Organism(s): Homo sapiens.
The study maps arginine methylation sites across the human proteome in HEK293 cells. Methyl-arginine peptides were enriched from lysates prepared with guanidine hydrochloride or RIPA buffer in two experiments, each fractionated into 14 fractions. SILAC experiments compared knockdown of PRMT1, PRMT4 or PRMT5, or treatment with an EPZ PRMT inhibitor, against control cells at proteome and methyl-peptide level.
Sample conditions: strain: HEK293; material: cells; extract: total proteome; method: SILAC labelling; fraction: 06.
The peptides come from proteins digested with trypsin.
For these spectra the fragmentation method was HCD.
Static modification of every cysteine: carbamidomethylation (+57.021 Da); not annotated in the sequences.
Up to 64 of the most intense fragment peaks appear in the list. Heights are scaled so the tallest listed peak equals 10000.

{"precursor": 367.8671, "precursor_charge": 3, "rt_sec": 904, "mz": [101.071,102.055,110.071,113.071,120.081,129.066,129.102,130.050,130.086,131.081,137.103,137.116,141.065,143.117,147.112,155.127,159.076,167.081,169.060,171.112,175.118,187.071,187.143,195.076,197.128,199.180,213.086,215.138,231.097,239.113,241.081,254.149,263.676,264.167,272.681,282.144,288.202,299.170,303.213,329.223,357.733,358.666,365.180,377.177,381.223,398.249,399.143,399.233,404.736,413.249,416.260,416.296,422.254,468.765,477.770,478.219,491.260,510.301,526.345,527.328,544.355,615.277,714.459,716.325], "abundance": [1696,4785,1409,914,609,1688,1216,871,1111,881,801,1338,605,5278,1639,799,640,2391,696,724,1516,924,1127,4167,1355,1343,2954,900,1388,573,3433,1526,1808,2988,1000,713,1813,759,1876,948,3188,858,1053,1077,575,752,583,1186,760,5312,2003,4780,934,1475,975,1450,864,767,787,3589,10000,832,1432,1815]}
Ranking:
#1 EEEGIQLRK [likely, 65%]
#2 EEEGLQLRK [long shot, 30%]
Ion assignments (top candidate):
  147.11 y1 +K
  303.21 y2 +R
  416.30 y3 +L
  544.36 y4 +Q
  272.68 y4++
  329.22 y5++ +I
  714.46 y6 +G
  357.73 y6++
  422.25 y7++ +E
  129.10 y1-H2O
  130.09 y1-NH3
  526.35 y4-H2O
  527.33 y4-NH3
  264.17 y4-NH3++
  413.25 y7-H2O++
  477.77 y8-H2O++
  241.08 b2-H2O
  102.06 a1
  231.10 a2
  143.12 internal-GI-CO
  159.08 internal-EG-CO
  169.06 internal-EG-H2O
  171.11 internal-GI
  187.07 internal-EG
  299.17 internal-GIQ
  398.25 internal-QLR
  101.07 imm(Q)